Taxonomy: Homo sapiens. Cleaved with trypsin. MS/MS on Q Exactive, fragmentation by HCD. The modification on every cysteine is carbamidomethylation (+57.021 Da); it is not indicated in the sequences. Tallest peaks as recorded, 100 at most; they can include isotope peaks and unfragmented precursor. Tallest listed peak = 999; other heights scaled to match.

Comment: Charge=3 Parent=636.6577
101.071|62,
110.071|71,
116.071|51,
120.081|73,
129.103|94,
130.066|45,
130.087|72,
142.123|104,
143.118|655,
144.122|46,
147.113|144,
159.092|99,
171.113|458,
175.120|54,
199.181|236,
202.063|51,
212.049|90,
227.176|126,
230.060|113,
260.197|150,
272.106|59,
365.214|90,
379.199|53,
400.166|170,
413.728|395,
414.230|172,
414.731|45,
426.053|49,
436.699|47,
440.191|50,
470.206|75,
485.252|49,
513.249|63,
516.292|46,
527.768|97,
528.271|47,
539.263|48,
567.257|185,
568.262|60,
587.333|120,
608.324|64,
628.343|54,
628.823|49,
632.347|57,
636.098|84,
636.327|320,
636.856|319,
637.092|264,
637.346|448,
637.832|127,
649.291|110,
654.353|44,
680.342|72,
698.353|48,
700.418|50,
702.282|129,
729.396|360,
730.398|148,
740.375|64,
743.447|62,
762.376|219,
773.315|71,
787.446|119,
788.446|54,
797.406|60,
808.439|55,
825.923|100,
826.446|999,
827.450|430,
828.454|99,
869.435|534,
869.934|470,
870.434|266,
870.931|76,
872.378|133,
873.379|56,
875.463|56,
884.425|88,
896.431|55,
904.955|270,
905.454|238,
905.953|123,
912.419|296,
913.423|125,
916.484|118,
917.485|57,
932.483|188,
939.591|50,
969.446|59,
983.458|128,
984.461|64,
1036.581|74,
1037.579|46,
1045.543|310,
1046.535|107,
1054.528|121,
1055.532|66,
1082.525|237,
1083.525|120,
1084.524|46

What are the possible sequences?
1. VASGNGDRDPLPPGWEIK [0.99]

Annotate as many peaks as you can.
826.446 y7; 143.118 a2; 869.435 y16^2; 869.934 y16^2 13C; 171.113 b2; 827.450 y7 13C; 413.728 y7^2; 729.396 y6; 904.955 y17^2; 870.434 y16^2 13C2; 905.454 y17^2 13C; 1082.525 b11; 567.257 internal-PPGWE; 414.230 y7^2 13C; 260.197 y2; 730.398 y6 13C; 147.113 y1; 872.378 b9; 905.953 y17^2 13C2; 1054.528 a11; 1083.525 b11 13C; 825.923 y15^2; 828.454 y7 13C2; 159.092 Imm-W; 129.103 y1-18; 870.931 y16^2 13C3; 470.206 internal-PGWE; 1036.581 y9; 130.087 y1-17; 680.342 internal-PPGWEI; 1055.532 a11 13C; 740.375 y13^2; 797.406 y14^2; 568.262 internal-PPGWE 13C; 969.446 b10; 632.347 y5; 873.379 b9 13C; 808.439 y7-18; 896.431 y17-17^2; 436.699 b9^2; 144.122 a2 13C; 1037.579 y9 13C; 1084.524 b11 13C2; 414.731 y7^2 13C2; 654.353 y11^2

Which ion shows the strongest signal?
The peak at m/z 826.446 is the ion y7, which here means the last 7 residues (PPGWEIK), charge 1+.

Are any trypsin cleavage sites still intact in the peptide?
Missed cleavage count: 1; located after R8.

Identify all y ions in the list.
y1, y2, y5, y6, y7, y9, y11, y13, y14, y15, y16 and y17.

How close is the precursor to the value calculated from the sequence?
-1.3 ppm, based on a calculated m/z of 636.6585.